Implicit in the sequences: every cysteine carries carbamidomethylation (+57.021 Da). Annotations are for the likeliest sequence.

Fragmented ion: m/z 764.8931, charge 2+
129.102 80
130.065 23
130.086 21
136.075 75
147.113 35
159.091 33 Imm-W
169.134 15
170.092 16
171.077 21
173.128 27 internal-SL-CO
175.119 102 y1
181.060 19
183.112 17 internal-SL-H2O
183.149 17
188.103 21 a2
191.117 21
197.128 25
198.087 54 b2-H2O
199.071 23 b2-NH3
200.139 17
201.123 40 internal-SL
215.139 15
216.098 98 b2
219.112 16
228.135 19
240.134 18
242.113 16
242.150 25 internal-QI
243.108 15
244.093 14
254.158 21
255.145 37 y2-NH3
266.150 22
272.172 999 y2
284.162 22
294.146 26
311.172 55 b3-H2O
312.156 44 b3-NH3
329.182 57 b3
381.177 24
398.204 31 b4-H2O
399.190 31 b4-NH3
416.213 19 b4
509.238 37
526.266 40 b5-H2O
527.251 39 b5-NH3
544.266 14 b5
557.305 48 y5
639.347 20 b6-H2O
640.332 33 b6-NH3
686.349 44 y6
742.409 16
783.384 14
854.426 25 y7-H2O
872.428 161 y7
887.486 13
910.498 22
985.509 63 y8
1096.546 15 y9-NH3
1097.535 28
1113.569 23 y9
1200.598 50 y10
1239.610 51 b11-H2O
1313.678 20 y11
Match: QSLSQIWEAVDPR (secure)
Formula: C67H105N19O22; Monoisotopic mass: 1527.7682 Da; Precursor mass error: +2.3 ppm; Matched intensity: 76%; Backbone bonds with an ion: 9 of 12; Order not fixed by the main ion series: Q1-S2, A9-D11

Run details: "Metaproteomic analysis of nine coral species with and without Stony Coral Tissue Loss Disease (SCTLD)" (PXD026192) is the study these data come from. Sample conditions: organism: Dichocoenia stokesii; material: coral nubbin (tissue with skeleton). Protease for the digest: trypsin. Data acquired on Orbitrap Fusion Lumos.